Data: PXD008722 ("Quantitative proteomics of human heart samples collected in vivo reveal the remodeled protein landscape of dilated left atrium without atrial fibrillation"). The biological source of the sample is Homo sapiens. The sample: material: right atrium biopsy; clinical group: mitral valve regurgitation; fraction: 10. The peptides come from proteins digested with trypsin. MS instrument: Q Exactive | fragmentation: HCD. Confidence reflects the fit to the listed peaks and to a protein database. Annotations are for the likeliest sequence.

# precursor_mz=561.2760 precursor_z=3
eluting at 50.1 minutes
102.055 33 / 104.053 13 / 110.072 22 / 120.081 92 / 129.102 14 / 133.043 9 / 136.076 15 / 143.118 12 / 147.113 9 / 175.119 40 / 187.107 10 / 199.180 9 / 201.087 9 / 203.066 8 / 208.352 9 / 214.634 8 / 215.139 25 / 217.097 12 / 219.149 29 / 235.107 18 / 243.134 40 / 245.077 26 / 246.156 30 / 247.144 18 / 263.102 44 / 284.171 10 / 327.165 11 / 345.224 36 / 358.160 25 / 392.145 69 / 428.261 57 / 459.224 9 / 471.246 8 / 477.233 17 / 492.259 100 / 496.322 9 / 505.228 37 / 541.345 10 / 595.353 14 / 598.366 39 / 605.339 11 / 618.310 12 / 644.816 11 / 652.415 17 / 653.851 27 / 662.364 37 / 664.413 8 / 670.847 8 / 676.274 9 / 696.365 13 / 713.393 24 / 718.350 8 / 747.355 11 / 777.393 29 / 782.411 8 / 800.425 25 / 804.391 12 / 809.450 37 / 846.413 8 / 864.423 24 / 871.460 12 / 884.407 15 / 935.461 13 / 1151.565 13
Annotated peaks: 175.12: y1 +R; 246.16: y2 +A; 345.22: y3 +V; 492.26: y4 +M[Oxidation]; 605.34: y5 +I; 662.36: y6 +G; 777.39: y7 +D; 864.42: y8 +S; 935.46: y9 +A; 263.10: b2 +FD; 392.15: b3 +E; 505.23: b4 +I; 618.31: b5 +L; 747.36: b6 +E; 428.26: y4-CH4SO; 541.35: y5-CH4SO; 598.37: y6-CH4SO; 713.39: y7-CH4SO; 800.43: y8-CH4SO; 846.41: y8-H2O; 871.46: y9-CH4SO; 459.22: y9-H2O++; 235.11: a2; 477.23: a4; 201.09: internal EA; 203.07: internal SD; 215.14: internal EI-CO; 243.13: internal EI; 245.08: internal DE; 358.16: internal DEI; 471.25: internal DEIL; 102.06: imm. E; 104.05: imm. M; 120.08: imm. F
Rank 1: FDEILEASDGIM[Oxidation]VAR, 0.99
Modified residues: oxidation on M12; Calculated monoisotopic mass: 1680.8029 Da; Precursor error: +1.9 ppm; Intensity explained: 71%; Bonds covered: 13 of 14; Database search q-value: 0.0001; Protein: Pyruvate kinase PKM (PKM, P14618); Protein's organism: Homo sapiens; Measured neutral mass: 1680.806 Da